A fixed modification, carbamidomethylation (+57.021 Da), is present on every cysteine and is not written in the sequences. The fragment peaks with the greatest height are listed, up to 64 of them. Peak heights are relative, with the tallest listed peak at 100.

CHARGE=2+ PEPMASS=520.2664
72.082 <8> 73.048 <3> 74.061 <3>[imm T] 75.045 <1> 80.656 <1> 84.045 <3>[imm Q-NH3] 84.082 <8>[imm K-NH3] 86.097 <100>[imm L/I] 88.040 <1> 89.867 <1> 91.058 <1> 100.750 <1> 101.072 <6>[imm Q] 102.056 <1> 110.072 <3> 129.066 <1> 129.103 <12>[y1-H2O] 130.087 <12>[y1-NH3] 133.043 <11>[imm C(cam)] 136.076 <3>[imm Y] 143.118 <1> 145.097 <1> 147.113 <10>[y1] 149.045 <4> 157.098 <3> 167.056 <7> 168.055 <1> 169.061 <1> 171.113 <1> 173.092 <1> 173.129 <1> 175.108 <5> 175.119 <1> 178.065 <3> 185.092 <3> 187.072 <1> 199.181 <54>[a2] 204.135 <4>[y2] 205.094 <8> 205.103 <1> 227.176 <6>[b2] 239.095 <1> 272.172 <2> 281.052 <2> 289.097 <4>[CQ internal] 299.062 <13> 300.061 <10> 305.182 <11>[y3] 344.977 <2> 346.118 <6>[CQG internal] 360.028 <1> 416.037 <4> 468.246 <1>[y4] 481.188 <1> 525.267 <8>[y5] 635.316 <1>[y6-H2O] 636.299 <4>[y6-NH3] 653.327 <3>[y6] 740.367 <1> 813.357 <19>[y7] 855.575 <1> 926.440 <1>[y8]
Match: LICQGYTGK
Probability: 99%
PTMs: only the fixed ones
Chemical formula: C45H74N12O14S
Theoretical neutral mass: 1038.5168 Da
Error: +1.4 ppm
Neutral mass: 1038.518 Da
Stretches of unproven order: none

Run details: Proteins were cut into peptides with trypsin. MS/MS acquired on Q Exactive.